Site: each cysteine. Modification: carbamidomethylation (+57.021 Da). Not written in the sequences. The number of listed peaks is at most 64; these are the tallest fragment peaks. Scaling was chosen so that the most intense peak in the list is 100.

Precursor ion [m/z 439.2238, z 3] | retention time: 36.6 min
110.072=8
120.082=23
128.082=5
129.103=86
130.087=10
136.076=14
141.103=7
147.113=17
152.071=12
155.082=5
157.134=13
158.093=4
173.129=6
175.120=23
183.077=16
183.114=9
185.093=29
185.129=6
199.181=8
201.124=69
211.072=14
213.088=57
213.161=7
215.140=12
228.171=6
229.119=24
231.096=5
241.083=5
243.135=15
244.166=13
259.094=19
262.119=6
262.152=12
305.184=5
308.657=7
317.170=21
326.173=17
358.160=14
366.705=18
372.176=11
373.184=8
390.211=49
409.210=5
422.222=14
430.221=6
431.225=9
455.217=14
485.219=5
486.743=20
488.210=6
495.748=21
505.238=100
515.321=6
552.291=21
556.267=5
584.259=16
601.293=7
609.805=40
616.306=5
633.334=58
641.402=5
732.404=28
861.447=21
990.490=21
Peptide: PDIEEVKDQSR (99%)
Mods: none; Calculated monoisotopic mass: 1314.6416 Da; Mass error: +6.1 ppm; Source protein: Interferon regulatory factor 1 (IRF1, P10914); Species: Homo sapiens; Observed mass: 1314.650 Da
Marked peaks:
  175.120 y1 +R
  262.152 y2 +S
  390.211 y3 +Q
  505.238 y4 +D
  633.334 y5 +K
  317.170 y5++
  732.404 y6 +V
  366.705 y6++
  861.447 y7 +E
  431.225 y7++
  990.490 y8 +E
  495.748 y8++
  552.291 y9++ +I
  609.805 y10++ +D
  213.088 b2 +PD
  326.173 b3 +I
  455.217 b4 +E
  584.259 b5 +E
  158.093 y1-NH3
  373.184 y3-NH3
  488.210 y4-NH3
  616.306 y5-NH3
  308.657 y5-NH3++
  422.222 y7-H2O++
  486.743 y8-H2O++
  601.293 y10-NH3++
  185.093 a2
  556.267 a5
  201.124 int. DI-CO
  215.140 int. IE-CO
  228.171 int. VK
  229.119 int. DI
  241.083 int. EE-H2O
  243.135 int. IE
  259.094 int. EE
  358.160 int. DIE
  372.176 int. IEE

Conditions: Organism: Homo sapiens. Sample details: strain: Huh7; material: cells; extract: Flag immunoprecipitate, in-gel trypsin digest. Peptides were produced with trypsin as the protease. The instrument in this experiment was Q Exactive HF-X; ions were fragmented by HCD.